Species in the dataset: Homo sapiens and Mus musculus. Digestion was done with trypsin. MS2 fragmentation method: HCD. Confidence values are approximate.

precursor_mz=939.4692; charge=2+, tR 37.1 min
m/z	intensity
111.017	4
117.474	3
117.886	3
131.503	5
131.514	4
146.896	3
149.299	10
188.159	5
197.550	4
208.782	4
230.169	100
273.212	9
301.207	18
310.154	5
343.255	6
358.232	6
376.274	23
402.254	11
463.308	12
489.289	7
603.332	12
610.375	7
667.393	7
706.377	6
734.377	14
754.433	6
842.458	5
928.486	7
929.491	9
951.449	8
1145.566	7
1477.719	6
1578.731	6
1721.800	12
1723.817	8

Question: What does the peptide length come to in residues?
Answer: It has 15 residues.

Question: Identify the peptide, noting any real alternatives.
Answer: [TMT6plex]-ATSGGMSESSSGFSK[TMT6plex]
Posterior probability: 99%
Other contenders: -

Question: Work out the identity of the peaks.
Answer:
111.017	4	n/a
117.474	3	n/a
117.886	3	n/a
131.503	5	n/a
131.514	4	n/a
146.896	3	n/a
149.299	10	n/a
188.159	5	n/a
197.550	4	n/a
208.782	4	n/a
230.169	100	cleaved tag
273.212	9	a1+
301.207	18	b1+
310.154	5	n/a
343.255	6	n/a
358.232	6	n/a
376.274	23	y1+
402.254	11	b2+
463.308	12	y2+
489.289	7	b3+
603.332	12	b5+
610.375	7	y3+
667.393	7	y4+
706.377	6	a6+
734.377	14	b6+
754.433	6	y5+
842.458	5	n/a
928.486	7	y7+
929.491	9	n/a
951.449	8	n/a
1145.566	7	n/a
1477.719	6	n/a
1578.731	6	n/a
1721.800	12	n/a
1723.817	8	n/a

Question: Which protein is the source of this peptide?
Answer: Serine/threonine-protein kinase Chk1 (Chek1, O35280, Mus musculus), residues 278 to 292.

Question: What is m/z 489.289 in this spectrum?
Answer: The annotation at m/z 489.289 is b3+, which stands for the first 3 residues (ATS), charge 1+.

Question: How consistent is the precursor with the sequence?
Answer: The error is -0.2 ppm, given a calculated m/z of 939.4694.